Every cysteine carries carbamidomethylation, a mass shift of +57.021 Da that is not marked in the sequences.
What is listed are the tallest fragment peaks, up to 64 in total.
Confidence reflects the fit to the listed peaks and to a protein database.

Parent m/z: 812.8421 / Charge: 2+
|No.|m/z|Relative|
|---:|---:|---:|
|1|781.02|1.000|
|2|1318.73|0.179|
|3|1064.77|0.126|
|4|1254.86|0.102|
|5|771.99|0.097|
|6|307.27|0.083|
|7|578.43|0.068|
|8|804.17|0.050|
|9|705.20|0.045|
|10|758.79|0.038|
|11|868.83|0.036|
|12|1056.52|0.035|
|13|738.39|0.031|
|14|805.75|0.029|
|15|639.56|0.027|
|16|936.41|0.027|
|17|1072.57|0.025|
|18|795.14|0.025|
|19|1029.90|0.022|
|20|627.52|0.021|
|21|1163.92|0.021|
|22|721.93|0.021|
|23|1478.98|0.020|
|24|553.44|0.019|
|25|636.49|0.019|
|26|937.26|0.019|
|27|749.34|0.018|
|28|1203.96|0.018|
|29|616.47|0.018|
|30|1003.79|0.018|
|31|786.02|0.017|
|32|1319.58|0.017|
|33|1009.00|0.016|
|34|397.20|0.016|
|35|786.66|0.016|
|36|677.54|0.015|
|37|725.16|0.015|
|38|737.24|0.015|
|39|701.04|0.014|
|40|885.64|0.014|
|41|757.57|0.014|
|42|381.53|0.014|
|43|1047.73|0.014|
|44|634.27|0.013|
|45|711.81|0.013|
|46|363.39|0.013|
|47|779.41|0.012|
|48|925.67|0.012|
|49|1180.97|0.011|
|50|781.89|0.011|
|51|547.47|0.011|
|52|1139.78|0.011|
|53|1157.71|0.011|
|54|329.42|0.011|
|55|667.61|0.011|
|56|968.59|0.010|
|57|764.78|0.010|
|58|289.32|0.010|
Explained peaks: y2 +CK 307.27, b5 639.56, b8 +TGA 868.83, b10 +GM(+15.99) 1072.57, b12 +MD 1318.73, precursor-H2O++ 804.17, b12 iso1 1319.58
First choice: (-17.03)-QLREETGAGM(+15.99)MDCK (confidence 80%); else (-17.03)-QLREETGAGMM(+15.99)DCK (confidence 20%)

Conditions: The sample was taken from Arabidopsis thaliana. Enzyme used for proteolysis: trypsin. Fragmentation was carried out by CID, with LTQ Orbitrap Elite as the instrument. MS2 resolution: low (0.5 m/z tolerance).